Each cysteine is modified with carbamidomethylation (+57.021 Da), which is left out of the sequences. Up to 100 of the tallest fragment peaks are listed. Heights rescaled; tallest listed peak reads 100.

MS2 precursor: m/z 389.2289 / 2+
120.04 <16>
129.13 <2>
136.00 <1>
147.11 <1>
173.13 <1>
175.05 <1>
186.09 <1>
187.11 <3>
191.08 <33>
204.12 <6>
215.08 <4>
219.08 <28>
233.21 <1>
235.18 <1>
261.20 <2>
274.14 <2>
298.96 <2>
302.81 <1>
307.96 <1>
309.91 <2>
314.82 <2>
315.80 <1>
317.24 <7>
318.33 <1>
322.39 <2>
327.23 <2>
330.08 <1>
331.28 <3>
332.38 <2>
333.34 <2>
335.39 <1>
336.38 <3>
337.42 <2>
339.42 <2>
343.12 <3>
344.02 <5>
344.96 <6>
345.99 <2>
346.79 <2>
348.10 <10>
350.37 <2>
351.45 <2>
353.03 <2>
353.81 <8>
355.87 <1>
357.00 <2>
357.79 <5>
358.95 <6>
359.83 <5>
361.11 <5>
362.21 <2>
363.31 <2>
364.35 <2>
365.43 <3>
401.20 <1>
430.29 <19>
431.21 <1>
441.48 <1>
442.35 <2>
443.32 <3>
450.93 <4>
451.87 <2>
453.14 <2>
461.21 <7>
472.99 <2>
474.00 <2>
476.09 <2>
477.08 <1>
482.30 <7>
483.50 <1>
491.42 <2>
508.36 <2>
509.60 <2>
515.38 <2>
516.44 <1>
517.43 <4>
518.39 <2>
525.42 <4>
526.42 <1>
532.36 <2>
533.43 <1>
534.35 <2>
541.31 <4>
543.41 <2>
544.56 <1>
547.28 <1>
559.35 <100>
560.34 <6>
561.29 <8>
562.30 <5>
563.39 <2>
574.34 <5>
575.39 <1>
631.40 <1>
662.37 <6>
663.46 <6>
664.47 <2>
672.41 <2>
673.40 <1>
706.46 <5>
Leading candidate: AFELLGK (prob. 0.50); alternatively AFELIGK (prob. 0.50)
The sequence fits with Ile and with Leu.
Observed mass: 776.443 Da
Peak identities for the first candidate: {"204.12": "y2 +GK", "317.24": "y3 +L", "430.29": "y4 +L", "559.35": "y5 +E", "706.46": "y6 +F", "219.08": "b2 +AF", "348.10": "b3 +E", "461.21": "b4 +L", "574.34": "b5 +L", "187.11": "y2-NH3", "541.31": "y5-H2O", "443.32": "b4-H2O", "191.08": "a2", "120.04": "F immonium", "431.21": "y4 isotope", "560.34": "y5 isotope", "575.39": "b5 isotope"}

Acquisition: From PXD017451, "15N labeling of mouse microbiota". Stool protein extracted with SDS/urea buffer; day 0 light sample spiked 1:1 into each 15N-labelled sample; in-solution trypsin digestion; LC-MS/MS on LTQ Orbitrap Elite. Conditions of this sample: organism: Mus musculus gut microbiota; material: stool; treatment: 15N-labelled diet; mixture: labelled sample plus unlabelled day 0 reference. Enzyme: trypsin. The mass spectrometer used was LTQ Orbitrap Elite, with CID as the fragmentation method. Fragments were measured at unit resolution, so match them within 0.5 m/z.